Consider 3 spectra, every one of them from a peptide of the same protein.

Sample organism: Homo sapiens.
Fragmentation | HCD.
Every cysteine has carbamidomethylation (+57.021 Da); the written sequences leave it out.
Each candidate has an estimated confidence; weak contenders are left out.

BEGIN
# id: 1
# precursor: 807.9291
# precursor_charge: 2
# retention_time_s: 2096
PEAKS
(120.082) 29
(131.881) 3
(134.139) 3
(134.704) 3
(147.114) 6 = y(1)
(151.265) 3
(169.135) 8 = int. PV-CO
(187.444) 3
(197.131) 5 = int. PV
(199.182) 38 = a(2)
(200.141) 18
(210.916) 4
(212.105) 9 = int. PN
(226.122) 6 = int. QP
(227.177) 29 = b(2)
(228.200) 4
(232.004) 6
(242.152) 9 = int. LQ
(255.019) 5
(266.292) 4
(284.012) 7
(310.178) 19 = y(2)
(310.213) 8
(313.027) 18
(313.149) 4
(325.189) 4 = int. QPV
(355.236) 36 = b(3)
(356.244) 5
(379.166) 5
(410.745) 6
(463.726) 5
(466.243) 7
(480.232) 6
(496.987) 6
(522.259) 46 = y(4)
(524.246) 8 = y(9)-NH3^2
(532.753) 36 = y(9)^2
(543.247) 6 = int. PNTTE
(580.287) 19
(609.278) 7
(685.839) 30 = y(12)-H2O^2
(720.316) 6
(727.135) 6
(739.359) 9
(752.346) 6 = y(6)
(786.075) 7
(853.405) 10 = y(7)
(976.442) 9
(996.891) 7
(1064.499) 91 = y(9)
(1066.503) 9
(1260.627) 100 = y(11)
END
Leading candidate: ILQPVPNTTEPDYK
Match probability: 99%

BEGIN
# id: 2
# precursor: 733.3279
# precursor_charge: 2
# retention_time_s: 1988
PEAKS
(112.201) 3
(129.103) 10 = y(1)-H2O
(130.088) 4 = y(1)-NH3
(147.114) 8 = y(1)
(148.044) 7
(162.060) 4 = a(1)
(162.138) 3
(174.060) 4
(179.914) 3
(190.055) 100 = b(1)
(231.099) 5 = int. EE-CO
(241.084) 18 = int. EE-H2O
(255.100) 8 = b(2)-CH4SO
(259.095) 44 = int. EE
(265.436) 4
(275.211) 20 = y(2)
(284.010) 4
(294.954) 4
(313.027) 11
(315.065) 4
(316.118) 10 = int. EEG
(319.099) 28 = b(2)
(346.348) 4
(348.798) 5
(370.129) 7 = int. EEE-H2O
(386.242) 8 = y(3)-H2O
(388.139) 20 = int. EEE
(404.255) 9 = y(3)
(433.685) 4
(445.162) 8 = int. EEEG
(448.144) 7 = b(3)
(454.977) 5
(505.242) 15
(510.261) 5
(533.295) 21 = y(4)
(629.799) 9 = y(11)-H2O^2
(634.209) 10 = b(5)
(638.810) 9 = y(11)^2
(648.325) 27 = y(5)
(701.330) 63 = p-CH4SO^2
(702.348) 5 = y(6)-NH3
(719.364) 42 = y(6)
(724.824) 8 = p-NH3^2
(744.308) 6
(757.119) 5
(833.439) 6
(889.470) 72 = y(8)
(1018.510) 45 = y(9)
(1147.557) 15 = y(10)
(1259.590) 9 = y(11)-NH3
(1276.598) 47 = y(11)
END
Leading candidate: (ac)-M(ox)EEEGLADEEKK
Match probability: 99%

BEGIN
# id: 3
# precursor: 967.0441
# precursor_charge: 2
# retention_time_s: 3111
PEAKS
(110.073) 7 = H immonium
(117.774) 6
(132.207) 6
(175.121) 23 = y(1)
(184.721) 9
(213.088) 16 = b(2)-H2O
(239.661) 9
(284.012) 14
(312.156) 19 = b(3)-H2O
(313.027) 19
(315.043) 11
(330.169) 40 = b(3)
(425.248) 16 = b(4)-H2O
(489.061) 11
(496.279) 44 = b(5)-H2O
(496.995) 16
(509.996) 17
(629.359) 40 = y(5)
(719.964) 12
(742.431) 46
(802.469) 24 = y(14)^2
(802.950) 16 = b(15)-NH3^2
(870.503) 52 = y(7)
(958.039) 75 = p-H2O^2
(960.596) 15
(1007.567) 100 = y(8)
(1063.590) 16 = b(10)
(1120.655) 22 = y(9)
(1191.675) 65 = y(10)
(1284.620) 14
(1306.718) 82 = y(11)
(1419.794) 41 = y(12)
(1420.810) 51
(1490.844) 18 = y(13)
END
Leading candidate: ETVLAIDAIHQLGFIHR
Match probability: 99%

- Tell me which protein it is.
  Serine/threonine-protein kinase 38-like (STK38L, Q9Y2H1).

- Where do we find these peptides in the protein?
  MEEEGLADEEKK (53-64), ETVLAIDAIHQLGFIHR (196-212), ILQPVPNTTEPDYK (419-432).

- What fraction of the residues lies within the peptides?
  9% coverage, from 43 of 464 residues.